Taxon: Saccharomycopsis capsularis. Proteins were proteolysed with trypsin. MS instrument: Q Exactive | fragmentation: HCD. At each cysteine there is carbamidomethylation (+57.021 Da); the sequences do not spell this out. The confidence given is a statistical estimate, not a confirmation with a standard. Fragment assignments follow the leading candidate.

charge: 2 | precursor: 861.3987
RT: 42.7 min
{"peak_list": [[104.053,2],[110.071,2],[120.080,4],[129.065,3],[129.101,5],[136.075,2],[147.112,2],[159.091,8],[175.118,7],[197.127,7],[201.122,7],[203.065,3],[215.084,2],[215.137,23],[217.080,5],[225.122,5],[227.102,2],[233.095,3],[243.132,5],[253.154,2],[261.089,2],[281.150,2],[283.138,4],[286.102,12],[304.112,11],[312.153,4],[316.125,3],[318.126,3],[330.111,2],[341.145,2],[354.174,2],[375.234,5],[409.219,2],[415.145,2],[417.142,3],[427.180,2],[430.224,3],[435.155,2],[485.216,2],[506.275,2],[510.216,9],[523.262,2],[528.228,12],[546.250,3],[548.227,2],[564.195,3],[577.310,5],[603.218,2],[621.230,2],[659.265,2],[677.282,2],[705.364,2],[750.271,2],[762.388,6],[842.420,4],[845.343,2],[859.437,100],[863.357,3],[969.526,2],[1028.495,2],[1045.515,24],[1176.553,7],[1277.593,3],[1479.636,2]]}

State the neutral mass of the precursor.
It is 1720.783 Da, since (m/z − 1.00728) × 2 gives that value.

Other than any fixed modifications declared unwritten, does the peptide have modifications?
Modified: yes (oxidation on M12).

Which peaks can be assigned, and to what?
104.053 is imm. M, 159.091 is imm. W, 175.118 is y1, 201.122 is IS internal, 203.065 is SD internal, 215.084 is TM-H2O internal, 215.137 is a2, 217.080 is DT internal, 225.122 is b2-H2O, 233.095 is TM internal, 243.132 is b2, 283.138 is PGQ internal, 286.102 is SDT-H2O internal, 304.112 is SDT internal, 312.153 is b3-H2O, 318.126 is MW internal, 354.174 is PGQA internal, 427.180 is b4-H2O, 430.224 is y8^2+, 506.275 is y4, 523.262 is y9^2+, 528.228 is b5-H2O, 577.310 is y5, 659.265 is b6-H2O, 677.282 is b6, 705.364 is y6, 762.388 is y7, 842.420 is y8-NH3, 845.343 is b7-H2O, 859.437 is y8, 863.357 is b7, 1028.495 is y9-NH3, 1045.515 is y9, 1176.553 is y10, 1277.593 is y11

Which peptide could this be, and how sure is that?
EISDTMWPGQAM(ox)ALR (prob. 0.99)

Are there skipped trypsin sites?
Zero.

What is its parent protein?
Spermidine synthase (DASC09_013210, A0AAV5QH10, Saccharomycopsis crataegensis), residues 38 to 52.